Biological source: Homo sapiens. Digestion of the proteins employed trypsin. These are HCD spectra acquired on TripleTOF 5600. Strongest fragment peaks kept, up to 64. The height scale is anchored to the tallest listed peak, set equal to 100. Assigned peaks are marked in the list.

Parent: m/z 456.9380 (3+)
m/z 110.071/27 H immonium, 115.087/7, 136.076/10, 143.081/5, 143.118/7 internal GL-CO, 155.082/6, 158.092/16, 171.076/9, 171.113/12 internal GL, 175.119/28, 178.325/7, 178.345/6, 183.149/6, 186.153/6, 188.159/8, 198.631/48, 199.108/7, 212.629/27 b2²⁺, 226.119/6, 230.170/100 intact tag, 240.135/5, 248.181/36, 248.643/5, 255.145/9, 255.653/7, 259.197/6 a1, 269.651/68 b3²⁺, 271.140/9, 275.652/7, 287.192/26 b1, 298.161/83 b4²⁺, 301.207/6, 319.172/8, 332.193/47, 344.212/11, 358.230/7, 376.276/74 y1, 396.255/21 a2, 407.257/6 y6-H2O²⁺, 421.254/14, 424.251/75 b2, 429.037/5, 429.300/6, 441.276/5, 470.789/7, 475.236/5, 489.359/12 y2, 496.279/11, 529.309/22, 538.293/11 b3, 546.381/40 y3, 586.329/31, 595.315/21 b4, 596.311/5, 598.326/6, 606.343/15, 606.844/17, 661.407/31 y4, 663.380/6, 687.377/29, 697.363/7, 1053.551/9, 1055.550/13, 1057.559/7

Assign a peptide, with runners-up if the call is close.
[+229.1629]-GHNGLDGLK[+229.1629], 0.99

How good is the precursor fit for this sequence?
From the calculated m/z, 456.9382, an error of -0.4 ppm follows.

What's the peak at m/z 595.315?
m/z 595.315 is identified as b4, representing the first 4 residues (GHNG), charge 1+.

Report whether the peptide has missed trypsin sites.
Count: 0.

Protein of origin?
Collagen alpha-2(I) chain (COL1A2, P08123), residues 181 to 189.